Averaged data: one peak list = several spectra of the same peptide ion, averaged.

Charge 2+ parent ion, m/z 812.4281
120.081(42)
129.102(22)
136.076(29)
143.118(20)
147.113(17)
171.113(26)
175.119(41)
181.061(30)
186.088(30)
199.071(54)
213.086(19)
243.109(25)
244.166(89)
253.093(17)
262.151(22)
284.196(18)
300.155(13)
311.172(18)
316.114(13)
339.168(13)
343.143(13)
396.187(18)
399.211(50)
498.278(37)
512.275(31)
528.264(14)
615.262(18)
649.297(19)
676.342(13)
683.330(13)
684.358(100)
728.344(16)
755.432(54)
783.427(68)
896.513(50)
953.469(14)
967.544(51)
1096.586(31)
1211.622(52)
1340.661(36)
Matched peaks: [(175.119, "y(1) +R"), (262.151, "y(2) +S"), (399.211, "y(3) +H"), (498.278, "y(4) +V"), (684.358, "y(5) +W"), (783.427, "y(6) +V"), (896.513, "y(7) +L"), (967.544, "y(8) +A"), (1096.586, "y(9) +E"), (1211.622, "y(10) +D"), (1340.661, "y(11) +E"), (171.113, "b(2) +LG"), (284.196, "b(3) +I"), (528.264, "b(5) +ED"), (728.344, "b(7) +EA"), (143.118, "a(2)"), (300.155, "GIE internal"), (316.114, "DEA internal")]
Assignment: LGIEDEALVWVHSR - 99%
Share of listed intensity explained: 52%
Bond coverage: 12 of 13
Protein: Formate dehydrogenase H (fdhF, P07658)
Taxon: Escherichia coli

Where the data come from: Organism: Escherichia coli. Peptides were fragmented with HCD.